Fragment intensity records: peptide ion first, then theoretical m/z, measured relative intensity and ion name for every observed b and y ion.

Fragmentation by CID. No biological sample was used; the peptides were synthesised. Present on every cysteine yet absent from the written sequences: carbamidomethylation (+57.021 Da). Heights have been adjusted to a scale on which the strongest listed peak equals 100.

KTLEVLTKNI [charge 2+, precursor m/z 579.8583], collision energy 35
230.150 ... 5 b2 / 343.234 ... 3 b3 / 344.224 ... 1 y6 2+ /
465.287 ... 2 y8 2+ / 472.277 ... 7 b4 / 514.311 ... 2 b9 2+ /
515.811 ... 2 y9 2+ / 571.345 ... 100 b5 / 687.440 ... 39 y6 /
816.483 ... 25 y7 / 929.567 ... 46 y8 / 1030.614 ... 72 y9

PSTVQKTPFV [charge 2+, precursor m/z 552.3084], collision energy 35
185.092 ... 15 b2 / 265.155 ... 13 y2 / 286.140 ... 7 b3 /
321.184 ... 3 b6 2+ / 360.208 ... 7 y6 2+ / 362.207 ... 71 y3 /
371.708 ... 4 b7 2+ / 385.208 ... 21 b4 / 409.742 ... 11 y7 2+ /
420.235 ... 13 b8 2+ / 460.266 ... 18 y8 2+ / 463.255 ... 35 y4 /
493.769 ... 61 b9 2+ / 503.782 ... 37 y9 2+ / 513.267 ... 80 b5 /
591.350 ... 48 y5 / 641.362 ... 40 b6 / 719.409 ... 88 y6 /
742.409 ... 100 b7 / 818.477 ... 27 y7 / 839.462 ... 2 b8 /
919.525 ... 47 y8 / 986.531 ... 14 b9 / 1006.557 ... 13 y9

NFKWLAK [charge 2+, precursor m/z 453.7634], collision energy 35
147.113 ... 13 y1 / 218.150 ... 16 y2 / 262.119 ... 13 b2 /
323.208 ... 6 y5 2+ / 331.234 ... 10 y3 / 396.742 ... 61 y6 2+ /
517.313 ... 61 y4 / 576.293 ... 6 b4 / 645.408 ... 100 y5 /
689.377 ... 13 b5 / 760.414 ... 32 b6 / 792.477 ... 19 y6

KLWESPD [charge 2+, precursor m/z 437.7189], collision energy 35
231.098 ... 97 y2 / 242.186 ... 19 b2 / 318.130 ... 82 y3 /
322.674 ... 1 b5 2+ / 371.200 ... 11 b6 2+ / 428.266 ... 76 b3 /
447.172 ... 11 y4 / 557.308 ... 89 b4 / 633.251 ... 31 y5 /
644.340 ... 100 b5 / 746.336 ... 1 y6

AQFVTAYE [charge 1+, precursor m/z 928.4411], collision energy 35
311.124 ... 2 y2 / 347.171 ... 2 b3 / 382.161 ... 2 y3 /
446.240 ... 4 b4 / 483.209 ... 10 y4 / 547.287 ... 10 b5 /
582.277 ... 13 y5 / 618.325 ... 60 b6 / 729.345 ... 14 y6 /
781.388 ... 100 b7 / 857.404 ... 5 y7